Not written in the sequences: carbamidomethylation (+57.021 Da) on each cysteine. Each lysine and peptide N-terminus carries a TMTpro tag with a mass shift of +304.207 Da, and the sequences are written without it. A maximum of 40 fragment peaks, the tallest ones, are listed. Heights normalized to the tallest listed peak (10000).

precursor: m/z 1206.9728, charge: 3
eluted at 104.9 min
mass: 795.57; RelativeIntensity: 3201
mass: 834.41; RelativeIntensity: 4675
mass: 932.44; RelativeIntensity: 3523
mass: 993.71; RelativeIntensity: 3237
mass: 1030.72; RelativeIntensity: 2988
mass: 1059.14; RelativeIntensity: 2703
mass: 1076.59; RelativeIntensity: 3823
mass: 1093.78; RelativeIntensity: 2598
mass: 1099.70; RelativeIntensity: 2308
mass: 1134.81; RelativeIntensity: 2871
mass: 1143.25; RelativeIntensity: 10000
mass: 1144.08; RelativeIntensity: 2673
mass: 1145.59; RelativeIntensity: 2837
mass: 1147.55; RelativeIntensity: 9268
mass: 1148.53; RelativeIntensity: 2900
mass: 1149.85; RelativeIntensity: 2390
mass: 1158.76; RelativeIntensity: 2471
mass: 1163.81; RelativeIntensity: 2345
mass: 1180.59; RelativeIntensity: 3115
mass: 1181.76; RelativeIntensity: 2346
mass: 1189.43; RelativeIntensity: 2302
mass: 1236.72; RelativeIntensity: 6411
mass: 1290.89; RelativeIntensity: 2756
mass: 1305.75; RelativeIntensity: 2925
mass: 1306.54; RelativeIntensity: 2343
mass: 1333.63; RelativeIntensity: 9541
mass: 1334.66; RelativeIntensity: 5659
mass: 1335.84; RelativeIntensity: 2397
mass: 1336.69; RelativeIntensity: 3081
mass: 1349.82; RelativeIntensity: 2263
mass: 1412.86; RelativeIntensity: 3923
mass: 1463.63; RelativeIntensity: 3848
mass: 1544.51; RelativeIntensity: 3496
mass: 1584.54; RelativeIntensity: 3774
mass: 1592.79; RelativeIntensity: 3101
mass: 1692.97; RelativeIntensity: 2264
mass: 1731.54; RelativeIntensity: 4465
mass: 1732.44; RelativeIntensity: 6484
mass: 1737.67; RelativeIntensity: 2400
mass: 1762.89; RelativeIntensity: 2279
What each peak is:
y4	795.57
y5	932.44
y8	1145.59
y10	1349.82
y11	1463.63
y12	1592.79
y14	1762.89
y17(2+)	1059.14
y19(2+)	1143.25
y22(2+)	1336.69
b6	834.41
b8	1076.59
b9	1147.55
b10	1333.63
b20(2+)	1163.81
b28(2+)	1584.54
a10	1305.75
b9 isotope	1148.53
b10 isotope	1334.66
Call: AGVCAALEAWPALQIAVENGFGGVHSQEK with an M+1 precursor
ID confidence: 0.75
Also possible: AGVCAALEAWPALQIAVEN(deam)GFGGVHSQEK (confidence 0.10); another sequence or form (confidence 0.15)
Observed mass: 3617.897 Da (M+1 peak)

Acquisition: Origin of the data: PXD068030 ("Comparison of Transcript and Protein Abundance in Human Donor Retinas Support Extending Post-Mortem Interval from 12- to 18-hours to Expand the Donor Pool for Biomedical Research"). Organism of origin: Homo sapiens. Retina punches were lysed in SDS/TEAB by bead beating and sonication, then S-Trap trypsin digested and TMTpro 16-plex labelled. The mixture was split into 20 online high-pH fractions, then run on low-pH 140-min RP LC on an Orbitrap Eclipse with SPS-MS3. Conditions of this sample: material: retina (macular punch inferior to fovea); mixed in multiplex: post-mortem interval 12 h and 18 h, 7 donors; fraction: high pH fraction 34% acetonitrile. The digesting enzyme was trypsin. Mass spectrometer Orbitrap Eclipse, fragmentation CID. Low-resolution MS/MS; allow 0.5 m/z on fragment masses.